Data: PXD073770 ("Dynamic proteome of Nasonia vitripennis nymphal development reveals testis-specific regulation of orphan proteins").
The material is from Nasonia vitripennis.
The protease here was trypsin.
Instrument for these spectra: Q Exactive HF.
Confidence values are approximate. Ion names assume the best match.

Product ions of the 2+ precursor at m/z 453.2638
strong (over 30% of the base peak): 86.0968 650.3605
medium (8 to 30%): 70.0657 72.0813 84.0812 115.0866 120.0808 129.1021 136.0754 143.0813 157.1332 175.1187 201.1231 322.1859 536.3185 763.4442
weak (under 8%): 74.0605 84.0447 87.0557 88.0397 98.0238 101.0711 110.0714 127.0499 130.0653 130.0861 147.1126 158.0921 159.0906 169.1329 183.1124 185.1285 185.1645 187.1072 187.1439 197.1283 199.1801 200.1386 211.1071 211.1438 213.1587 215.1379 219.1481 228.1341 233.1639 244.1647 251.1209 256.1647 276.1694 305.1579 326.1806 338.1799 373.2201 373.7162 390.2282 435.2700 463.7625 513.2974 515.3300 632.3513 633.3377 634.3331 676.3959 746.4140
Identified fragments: 175.1187 -> y1 +R, 322.1859 -> y2 +F, 435.2700 -> y3 +L, 536.3185 -> y4 +T, 650.3605 -> y5 +N, 763.4442 -> y6 +L, 143.0813 -> b2 +AA, 256.1647 -> b3 +L, 158.0921 -> y1-NH3, 305.1579 -> y2-NH3, 632.3513 -> y5-H2O, 633.3377 -> y5-NH3, 746.4140 -> y6-NH3, 373.2201 -> y6-H2O²⁺, 373.7162 -> y6-NH3²⁺, 115.0866 -> a2, 157.1332 -> internal AL-CO, 185.1285 -> internal AL, 187.1439 -> internal TL-CO, 197.1283 -> internal TL-H2O, 200.1386 -> internal LN-CO, 215.1379 -> internal TL, 228.1341 -> internal LN, 74.0605 -> Imm-T, 86.0968 -> Imm-L/I, 87.0557 -> Imm-N, 120.0808 -> Imm-F
Match: AALNTLFR - almost certain
Chemical formula: C41H68N12O11
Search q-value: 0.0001
Protein: Isoleucine--tRNA ligase, cytoplasmic (100119155, A0A7M7GD49)
Position in protein: 755-762
Observed mass: 904.513 Da